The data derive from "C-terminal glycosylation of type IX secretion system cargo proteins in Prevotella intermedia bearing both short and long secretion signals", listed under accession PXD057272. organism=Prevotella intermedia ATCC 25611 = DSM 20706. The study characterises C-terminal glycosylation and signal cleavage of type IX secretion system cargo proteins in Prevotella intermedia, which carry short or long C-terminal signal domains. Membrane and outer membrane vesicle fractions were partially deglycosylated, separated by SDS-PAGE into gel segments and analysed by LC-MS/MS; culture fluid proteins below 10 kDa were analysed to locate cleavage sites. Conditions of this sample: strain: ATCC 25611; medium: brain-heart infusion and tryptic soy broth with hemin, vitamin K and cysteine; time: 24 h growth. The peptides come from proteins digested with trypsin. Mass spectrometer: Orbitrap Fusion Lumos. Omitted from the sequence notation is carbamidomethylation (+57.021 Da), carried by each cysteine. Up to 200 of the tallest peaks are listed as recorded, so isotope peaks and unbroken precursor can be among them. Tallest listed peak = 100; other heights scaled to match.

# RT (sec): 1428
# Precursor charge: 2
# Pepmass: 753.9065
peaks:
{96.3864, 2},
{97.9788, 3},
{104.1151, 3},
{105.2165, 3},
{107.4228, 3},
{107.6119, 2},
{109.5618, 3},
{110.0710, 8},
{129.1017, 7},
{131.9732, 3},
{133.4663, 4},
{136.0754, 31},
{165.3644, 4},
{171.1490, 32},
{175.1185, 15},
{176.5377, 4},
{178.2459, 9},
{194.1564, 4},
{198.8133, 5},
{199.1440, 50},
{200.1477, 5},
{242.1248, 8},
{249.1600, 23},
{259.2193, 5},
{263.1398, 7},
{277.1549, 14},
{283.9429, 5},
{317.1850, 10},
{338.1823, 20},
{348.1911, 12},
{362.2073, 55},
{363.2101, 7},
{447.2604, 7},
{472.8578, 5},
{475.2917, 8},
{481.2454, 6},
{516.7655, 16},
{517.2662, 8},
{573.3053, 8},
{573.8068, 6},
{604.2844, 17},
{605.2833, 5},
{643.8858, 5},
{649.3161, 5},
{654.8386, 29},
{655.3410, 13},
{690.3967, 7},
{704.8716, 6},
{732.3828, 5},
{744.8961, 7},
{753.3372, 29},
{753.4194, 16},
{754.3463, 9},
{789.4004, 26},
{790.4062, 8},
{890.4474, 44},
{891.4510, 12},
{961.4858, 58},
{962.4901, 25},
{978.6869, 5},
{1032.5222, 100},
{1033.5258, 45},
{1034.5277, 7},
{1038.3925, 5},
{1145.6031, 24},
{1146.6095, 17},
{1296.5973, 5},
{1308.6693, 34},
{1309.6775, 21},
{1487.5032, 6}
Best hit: VVYIAATGKHEYR [99%]
Modified residues: none; Precursor mass error: -0.4 ppm; Matched intensity: 82%; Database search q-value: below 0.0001; Precursor neutral mass: 1505.798 Da; Residues whose order the peaks leave open: H10-E11
Annotation:
110.0710,imm(H)
136.0754,imm(Y)
171.1490,a2
175.1185,y1
199.1440,b2
200.1477,b2 iso1
249.1600,internal-YI-CO
263.1398,internal-VY
277.1549,internal-YI
338.1823,y2
348.1911,internal-YIA
362.2073,b3
363.2101,b3 iso1
447.2604,internal-VYIA
475.2917,b4
481.2454,y8^2+
516.7655,y9^2+
517.2662,y9^2+ iso1
573.3053,y10^2+
573.8068,y10^2+ iso1
604.2844,y4
605.2833,y4 iso1
654.8386,y11^2+
655.3410,y11^2+ iso1
732.3828,y5
744.8961,prec-H2O^2+
789.4004,y6
790.4062,y6 iso1
890.4474,y7
891.4510,y7 iso1
961.4858,y8
962.4901,y8 iso1
1032.5222,y9
1033.5258,y9 iso1
1034.5277,y9 iso2
1145.6031,y10
1146.6095,y10 iso1
1308.6693,y11
1309.6775,y11 iso1